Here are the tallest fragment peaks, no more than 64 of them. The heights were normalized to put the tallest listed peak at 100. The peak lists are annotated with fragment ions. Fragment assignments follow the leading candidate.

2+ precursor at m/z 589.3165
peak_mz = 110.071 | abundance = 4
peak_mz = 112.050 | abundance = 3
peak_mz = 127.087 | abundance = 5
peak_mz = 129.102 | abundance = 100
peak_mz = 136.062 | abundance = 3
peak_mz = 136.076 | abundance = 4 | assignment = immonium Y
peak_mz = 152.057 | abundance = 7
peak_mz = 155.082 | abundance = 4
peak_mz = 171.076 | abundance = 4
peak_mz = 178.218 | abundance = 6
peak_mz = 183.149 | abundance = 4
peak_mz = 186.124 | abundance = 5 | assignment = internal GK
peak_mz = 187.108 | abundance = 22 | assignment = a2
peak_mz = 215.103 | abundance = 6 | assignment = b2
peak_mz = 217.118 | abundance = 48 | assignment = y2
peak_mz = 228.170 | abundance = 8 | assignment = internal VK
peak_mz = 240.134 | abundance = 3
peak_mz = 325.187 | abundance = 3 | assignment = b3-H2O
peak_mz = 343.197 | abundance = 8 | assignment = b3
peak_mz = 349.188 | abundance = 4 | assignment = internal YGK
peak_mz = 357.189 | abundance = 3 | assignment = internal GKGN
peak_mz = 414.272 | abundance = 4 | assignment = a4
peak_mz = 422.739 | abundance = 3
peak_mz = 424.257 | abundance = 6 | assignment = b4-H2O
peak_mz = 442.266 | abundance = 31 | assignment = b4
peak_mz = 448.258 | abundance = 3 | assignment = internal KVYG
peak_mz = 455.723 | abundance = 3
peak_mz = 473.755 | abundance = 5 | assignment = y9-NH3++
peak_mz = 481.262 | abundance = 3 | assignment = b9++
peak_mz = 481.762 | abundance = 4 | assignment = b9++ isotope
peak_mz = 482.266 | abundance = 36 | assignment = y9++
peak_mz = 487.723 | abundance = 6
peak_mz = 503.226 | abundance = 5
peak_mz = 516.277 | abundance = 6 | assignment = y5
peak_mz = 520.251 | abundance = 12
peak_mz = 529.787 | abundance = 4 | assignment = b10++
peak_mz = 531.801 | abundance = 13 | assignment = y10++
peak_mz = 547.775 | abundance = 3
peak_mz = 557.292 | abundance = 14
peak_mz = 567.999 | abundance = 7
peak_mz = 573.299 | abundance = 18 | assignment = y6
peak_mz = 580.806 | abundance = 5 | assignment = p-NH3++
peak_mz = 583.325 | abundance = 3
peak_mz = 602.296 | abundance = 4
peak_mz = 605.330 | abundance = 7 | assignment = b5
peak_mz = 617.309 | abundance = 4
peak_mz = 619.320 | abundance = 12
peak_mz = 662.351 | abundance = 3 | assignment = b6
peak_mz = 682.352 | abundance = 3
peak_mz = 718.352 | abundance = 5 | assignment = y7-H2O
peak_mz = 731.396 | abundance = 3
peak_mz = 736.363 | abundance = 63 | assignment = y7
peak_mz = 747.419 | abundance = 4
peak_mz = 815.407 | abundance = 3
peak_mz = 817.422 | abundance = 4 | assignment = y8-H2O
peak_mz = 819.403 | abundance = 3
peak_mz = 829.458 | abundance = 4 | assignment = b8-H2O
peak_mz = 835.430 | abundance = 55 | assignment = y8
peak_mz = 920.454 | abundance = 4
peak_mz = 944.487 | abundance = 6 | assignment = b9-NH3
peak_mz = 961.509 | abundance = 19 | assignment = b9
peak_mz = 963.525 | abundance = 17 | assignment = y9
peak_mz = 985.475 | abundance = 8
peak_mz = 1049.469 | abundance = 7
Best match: DVKVYGKGNPT - 0.99
PTMs: none; Formula: C52H84N14O17; Cleavages seen: 8 of 10; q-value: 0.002; From protein: Carbamoyl-phosphate synthase [ammonia], mitochondrial (CPS1, P31327); Taxon: Homo sapiens; Observed mass: 1176.618 Da; Order not shown by the fragments: K7-N9

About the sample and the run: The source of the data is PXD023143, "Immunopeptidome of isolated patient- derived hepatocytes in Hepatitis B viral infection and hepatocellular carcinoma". Taxonomy: Homo sapiens. Conditions of this sample: extract: HLA-I bound peptides (immunoprecipitation). No digest: the peptides were measured without adding a protease. The peptide ions were fragmented by HCD; the mass spectrometer was Orbitrap Fusion Lumos.